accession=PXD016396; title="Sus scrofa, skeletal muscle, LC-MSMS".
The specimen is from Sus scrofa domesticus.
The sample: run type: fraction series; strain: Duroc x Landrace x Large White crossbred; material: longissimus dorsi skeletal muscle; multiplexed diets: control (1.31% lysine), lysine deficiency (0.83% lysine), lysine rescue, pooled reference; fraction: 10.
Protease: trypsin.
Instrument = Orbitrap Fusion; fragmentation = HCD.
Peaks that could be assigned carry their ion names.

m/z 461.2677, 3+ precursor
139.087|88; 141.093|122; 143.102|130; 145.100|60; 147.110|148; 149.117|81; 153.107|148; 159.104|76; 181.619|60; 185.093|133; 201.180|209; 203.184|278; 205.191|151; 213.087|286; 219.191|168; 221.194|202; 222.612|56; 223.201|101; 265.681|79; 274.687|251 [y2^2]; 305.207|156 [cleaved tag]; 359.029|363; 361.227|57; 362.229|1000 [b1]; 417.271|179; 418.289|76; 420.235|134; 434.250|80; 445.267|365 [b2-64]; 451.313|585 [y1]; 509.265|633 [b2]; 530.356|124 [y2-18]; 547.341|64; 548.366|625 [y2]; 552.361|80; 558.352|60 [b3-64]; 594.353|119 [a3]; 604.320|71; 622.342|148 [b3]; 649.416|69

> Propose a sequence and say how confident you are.
1. [iTRAQ8plex]-GM[Oxidation]LPDPK[iTRAQ8plex], 99%

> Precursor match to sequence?
Using the theoretical m/z of 461.2705, one obtains an error of -6.1 ppm.

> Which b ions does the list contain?
b1, b2 and b3.

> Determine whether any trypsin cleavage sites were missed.
No missed sites.

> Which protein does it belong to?
ADP/ATP translocase (ANT1, Q9XS69), residues 139 to 145.